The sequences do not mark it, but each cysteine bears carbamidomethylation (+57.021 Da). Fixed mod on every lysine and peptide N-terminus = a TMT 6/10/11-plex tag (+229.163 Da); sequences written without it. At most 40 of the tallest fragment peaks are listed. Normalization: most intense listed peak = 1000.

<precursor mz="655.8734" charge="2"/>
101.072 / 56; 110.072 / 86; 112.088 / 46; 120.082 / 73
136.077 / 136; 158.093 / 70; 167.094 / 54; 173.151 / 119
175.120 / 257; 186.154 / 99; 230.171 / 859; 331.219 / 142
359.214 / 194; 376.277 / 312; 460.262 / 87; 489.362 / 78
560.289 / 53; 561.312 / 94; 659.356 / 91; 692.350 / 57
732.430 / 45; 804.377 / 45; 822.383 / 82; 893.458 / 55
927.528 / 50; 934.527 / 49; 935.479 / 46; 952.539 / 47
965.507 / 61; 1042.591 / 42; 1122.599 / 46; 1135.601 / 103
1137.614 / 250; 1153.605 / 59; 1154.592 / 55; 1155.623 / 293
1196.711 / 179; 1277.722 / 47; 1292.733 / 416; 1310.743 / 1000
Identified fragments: [(1310.743, "precursor"), (230.171, "whole tag"), (376.277, "y(1)"), (359.214, "b(1)"), (331.219, "a(1)"), (561.312, "b(3)"), (460.262, "b(2)"), (822.383, "b(5)"), (489.362, "y(2)"), (934.527, "y(6)-H2O"), (952.539, "y(6)"), (935.479, "b(6)"), (804.377, "b(5)-H2O"), (732.430, "y(4)-H2O")]
ID: ETTM[Oxidation]NIK (very strong, 99%)
Modifications: oxidation on M4 | Theoretical neutral mass: 1309.7317 Da | Backbone bonds with an ion: 5 of 6 | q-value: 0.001 | Taxon: Cupriavidus necator

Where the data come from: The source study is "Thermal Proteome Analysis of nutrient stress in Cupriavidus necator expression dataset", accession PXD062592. The sample originates from Cupriavidus necator H16. Sample details: strain: H16; material: cells. The protease here was trypsin. These spectra were measured on Q Exactive. Multiply charged fragments may be listed at their singly charged m/z, since the data were charge-deconvoluted.